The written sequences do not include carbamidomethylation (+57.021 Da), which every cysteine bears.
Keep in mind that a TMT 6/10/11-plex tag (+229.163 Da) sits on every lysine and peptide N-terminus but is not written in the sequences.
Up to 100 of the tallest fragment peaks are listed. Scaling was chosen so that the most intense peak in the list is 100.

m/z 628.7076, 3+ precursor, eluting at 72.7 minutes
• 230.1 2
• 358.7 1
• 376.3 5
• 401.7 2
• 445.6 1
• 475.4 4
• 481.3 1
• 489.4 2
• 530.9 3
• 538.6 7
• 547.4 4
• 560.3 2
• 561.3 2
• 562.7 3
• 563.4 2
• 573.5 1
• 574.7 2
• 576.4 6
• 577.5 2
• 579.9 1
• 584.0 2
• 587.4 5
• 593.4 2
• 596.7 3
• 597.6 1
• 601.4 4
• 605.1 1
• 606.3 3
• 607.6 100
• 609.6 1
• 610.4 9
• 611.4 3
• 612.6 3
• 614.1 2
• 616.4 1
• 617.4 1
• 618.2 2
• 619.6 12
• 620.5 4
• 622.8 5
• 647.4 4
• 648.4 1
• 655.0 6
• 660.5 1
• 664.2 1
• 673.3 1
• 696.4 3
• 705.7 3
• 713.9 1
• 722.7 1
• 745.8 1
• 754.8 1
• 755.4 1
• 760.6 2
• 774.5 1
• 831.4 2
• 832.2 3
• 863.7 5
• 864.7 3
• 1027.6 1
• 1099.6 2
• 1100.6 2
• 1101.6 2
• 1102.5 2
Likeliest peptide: KESSSM[Oxidation]LATVK
Conf.: confident
Other contenders: none close
Chemical formula: C73[13C]12H149N16[15N]3O25S; Calculated mass: 1883.1006 Da; Precursor mass error: +0.2 ppm; Backbone bonds with an ion: 6 of 10; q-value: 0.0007; Organism: Homo sapiens
Peak assignments:
376.3 y1
475.4 y2
576.4 y3
577.5 y3 isotope
587.4 b1
610.4 b7-H2O++
619.6 b7++
647.4 y4
648.4 y4 isotope
655.0 b8++
696.4 b9-H2O++
760.6 y5

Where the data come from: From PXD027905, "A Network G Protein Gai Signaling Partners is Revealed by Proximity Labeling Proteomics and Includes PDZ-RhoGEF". Material from Homo sapiens was analysed. Proteins were cut into peptides with trypsin. Note that the data were acquired on Orbitrap Fusion with CID fragmentation. Fragment masses are of low resolution, good to about 0.5 m/z.